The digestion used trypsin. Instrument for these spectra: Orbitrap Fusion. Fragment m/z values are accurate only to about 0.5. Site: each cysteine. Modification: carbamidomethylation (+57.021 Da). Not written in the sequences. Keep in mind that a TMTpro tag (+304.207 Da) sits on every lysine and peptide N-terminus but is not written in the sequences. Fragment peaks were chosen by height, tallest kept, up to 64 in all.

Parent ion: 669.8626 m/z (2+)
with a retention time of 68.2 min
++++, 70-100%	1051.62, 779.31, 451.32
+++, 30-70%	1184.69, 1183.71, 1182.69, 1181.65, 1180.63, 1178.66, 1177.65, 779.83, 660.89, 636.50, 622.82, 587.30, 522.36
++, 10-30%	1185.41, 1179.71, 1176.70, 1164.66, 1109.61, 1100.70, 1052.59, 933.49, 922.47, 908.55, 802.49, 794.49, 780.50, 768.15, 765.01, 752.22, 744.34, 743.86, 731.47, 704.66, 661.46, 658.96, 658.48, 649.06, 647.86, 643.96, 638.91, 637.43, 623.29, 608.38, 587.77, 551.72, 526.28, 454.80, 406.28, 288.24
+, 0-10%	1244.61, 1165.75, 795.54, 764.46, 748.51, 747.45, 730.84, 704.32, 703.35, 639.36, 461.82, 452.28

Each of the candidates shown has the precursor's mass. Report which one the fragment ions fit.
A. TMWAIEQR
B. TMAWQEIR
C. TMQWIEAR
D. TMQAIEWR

It is B, TMAWQEIR. Totals of matched b and y ions: 5 for A, 10 for B, 4 for C and 4 for D.

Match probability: 99%
Annotated peaks:
y2	288.24
y5	731.47
y6	802.49
y7	933.49
b1	406.28
b3	608.38
b4	794.49
b5	922.47
b6	1051.62
b7	1164.66
p-18^2+	660.89
b4 M+1	795.54
b6 M+1	1052.59
b7 M+1	1165.75